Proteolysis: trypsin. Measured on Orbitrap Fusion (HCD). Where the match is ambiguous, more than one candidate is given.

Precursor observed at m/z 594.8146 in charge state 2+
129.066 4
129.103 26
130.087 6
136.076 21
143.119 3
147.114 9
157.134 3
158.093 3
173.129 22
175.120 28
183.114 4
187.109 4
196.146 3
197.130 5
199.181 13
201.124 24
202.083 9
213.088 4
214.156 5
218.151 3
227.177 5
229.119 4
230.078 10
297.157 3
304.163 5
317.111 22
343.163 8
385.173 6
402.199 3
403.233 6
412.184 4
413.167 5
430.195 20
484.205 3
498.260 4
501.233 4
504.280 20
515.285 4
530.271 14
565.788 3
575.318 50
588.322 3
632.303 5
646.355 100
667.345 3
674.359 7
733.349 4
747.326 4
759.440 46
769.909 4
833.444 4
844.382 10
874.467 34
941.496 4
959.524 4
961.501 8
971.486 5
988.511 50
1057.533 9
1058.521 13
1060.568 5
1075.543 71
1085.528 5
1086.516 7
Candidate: ISNDLAATVER
Confidence in the match: very strong, 99%
PTMs: none
Error: +0.0 ppm
Backbone bonds with an ion: 10 of 10
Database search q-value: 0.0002
Precursor neutral mass: 1187.615 Da
Order taken from the database: none
Ion assignments: 158.093 = y1-NH3 | 173.129 = a2 | 175.120 = y1 | 183.114 = b2-H2O | 201.124 = b2 | 202.083 = internal SN | 229.119 = internal DL | 230.078 = internal ND | 297.157 = b3-H2O | 304.163 = y2 | 317.111 = internal SND | 343.163 = internal NDL | 402.199 = a4 | 403.233 = y3 | 412.184 = b4-H2O | 413.167 = b4-NH3 | 430.195 = b4 | 504.280 = y4 | 575.318 = y5 | 646.355 = y6 | 667.345 = b7-H2O | 759.440 = y7 | 874.467 = y8 | 971.486 = y9-NH3 | 988.511 = y9 | 1057.533 = y10-H2O | 1058.521 = y10-NH3 | 1075.543 = y10